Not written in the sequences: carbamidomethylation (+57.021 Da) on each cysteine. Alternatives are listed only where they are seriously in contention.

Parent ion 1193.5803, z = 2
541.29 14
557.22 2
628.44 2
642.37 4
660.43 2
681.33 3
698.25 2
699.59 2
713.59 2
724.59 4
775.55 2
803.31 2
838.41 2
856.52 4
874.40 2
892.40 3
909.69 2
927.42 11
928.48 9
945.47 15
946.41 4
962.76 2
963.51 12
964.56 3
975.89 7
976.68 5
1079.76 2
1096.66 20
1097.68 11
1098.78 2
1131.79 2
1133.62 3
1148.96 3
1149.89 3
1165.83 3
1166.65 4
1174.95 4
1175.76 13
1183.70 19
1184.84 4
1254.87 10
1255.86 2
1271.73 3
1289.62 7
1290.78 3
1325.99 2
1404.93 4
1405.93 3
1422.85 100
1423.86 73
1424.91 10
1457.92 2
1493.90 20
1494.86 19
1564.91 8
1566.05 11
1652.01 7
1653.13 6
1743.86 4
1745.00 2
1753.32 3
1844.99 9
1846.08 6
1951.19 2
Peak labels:
541.29  y5
642.37  y6
713.59  y7
1096.66  y11
1183.70  y12
1254.87  y13
1422.85  y15
1493.90  y16
1564.91  y17
1652.01  y18
927.42  y20++
1951.19  y21
892.40  b9
963.51  b10
1289.62  b14
1743.86  b19
1844.99  b20
1165.83  y12-H2O
1166.65  y12-NH3
1404.93  y15-H2O
803.31  b8-H2O
874.40  b9-H2O
945.47  b10-H2O
1271.73  b14-H2O
964.56  b10 iso1
1097.68  y11 iso1
1184.84  y12 iso1
1255.86  y13 iso1
1290.78  b14 iso1
1405.93  y15-H2O iso1
1423.86  y15 iso1
1494.86  y16 iso1
1653.13  y18 iso1
1745.00  b19 iso1
1846.08  b20 iso1
Best match: MDSTPTTSAAPAASPASQATPVAVR isolated at M+1 (high, 90%)
Chemical formula: C99H165N29O37S
Theoretical neutral mass: 2384.1642 Da
Share of listed intensity explained: 78%
Bonds covered: 12 of 24

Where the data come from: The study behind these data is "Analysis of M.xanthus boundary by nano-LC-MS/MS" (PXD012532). Species of origin: Myxococcus xanthus DK 1622. Experimental condition: strain: DK1622; material: colony cells from interaction zone; medium: CTT agar (1.5%); pairing: wild type with wild type (non-boundary); genotype: wild type. Protease used: trypsin. Peptides were fragmented with CID and the spectra were recorded on LTQ Orbitrap Velos. The fragment scans are low resolution (about ±0.5 m/z).